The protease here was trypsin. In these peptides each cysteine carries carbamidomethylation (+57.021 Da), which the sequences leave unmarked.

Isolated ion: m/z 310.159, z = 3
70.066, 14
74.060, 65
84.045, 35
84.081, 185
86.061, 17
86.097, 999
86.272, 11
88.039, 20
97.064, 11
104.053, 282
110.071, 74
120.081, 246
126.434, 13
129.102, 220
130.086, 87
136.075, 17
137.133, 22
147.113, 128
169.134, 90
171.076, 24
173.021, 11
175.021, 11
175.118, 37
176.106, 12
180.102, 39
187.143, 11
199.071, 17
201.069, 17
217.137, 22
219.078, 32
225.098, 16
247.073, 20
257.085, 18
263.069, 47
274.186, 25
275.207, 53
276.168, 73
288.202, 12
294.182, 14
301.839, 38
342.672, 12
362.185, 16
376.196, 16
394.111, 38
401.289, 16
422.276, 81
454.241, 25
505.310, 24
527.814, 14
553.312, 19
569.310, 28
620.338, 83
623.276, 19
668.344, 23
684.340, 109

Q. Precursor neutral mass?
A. Result 927.455 Da; calc: (m/z − 1.00728) × 3.

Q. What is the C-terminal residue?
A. K = lysine.

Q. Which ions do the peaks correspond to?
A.
y1	147.113
y1(2+)	74.060
y2	275.207
y3	422.276
y4	569.310
y5	684.340
y5(2+)	342.672
y1-18	129.102
y1-17	130.086
y4-64	505.310
y5-64	620.338
a2	217.137
int MD-28	219.078
int MD	247.073
int DM[Oxidation]	263.069
int FK	276.168
int MDM[Oxidation]	394.111
Imm-K-17	84.081
Imm-L/I	86.097
Imm-D	88.039
Imm-M	104.053
Imm-F	120.081

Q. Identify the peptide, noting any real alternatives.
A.
1. LMDM[Oxidation]FKK	98%

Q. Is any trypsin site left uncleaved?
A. The chain stayed uncut after K6, which makes 1.